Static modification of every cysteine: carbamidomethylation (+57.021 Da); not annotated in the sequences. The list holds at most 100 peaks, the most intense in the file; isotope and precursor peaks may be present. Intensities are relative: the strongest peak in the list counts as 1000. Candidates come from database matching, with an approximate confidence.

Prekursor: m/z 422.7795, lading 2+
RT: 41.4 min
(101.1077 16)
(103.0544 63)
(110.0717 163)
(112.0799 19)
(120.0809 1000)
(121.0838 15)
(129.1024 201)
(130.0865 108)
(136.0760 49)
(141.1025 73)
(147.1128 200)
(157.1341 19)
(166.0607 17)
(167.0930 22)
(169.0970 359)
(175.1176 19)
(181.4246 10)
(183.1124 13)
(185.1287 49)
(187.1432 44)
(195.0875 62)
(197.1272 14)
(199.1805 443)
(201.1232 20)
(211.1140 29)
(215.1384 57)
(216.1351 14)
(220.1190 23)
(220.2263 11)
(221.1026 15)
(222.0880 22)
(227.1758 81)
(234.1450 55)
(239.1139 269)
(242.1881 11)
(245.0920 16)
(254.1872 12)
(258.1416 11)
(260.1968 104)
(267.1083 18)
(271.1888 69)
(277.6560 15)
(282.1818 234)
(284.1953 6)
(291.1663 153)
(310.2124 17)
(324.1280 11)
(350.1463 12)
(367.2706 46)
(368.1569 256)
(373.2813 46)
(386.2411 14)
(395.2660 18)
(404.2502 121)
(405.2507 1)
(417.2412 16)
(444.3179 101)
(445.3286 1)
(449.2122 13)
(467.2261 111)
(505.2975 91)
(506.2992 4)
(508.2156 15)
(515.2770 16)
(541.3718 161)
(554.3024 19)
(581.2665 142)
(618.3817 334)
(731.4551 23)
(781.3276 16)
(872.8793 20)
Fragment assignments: 101.1077 is imm K | 129.1024 is y1-H2O | 130.0865 is y1-NH3 | 147.1128 is y1 | 199.1805 is a2 | 216.1351 is y2-H2O | 227.1758 is b2 | 234.1450 is y2 | 291.1663 is y3 | 386.2411 is y4-H2O | 404.2502 is y4 | 405.2507 is y4 13C | 505.2975 is y5 | 506.2992 is y5 13C | 618.3817 is y6
Candidates, best first:
  LILTLGSK | confident, 99%
Mods: none
Elemental formula: C39H73N9O11
Mass error: +1.8 ppm
From protein: Flagellar biosynthesis protein FlhA (flhA, S5ZZE3)
Measured neutral mass: 843.544 Da
Order not fixed by the main ion series: none
Probable second peptide in the scan: THEVNFPAIIK (3+), giving 239.1139 is b2 | 260.1968 is y2 | 368.1569 is b3 | 373.2813 is y3 | 444.3179 is y4 | 467.2261 is b4 | 541.3718 is y5 | 581.2665 is b5

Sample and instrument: Conditions of this sample: organism: Treponema pedis; material: cell pellet. Proteins were subjected to digestion with trypsin. Mass spectrometer used: Q Exactive.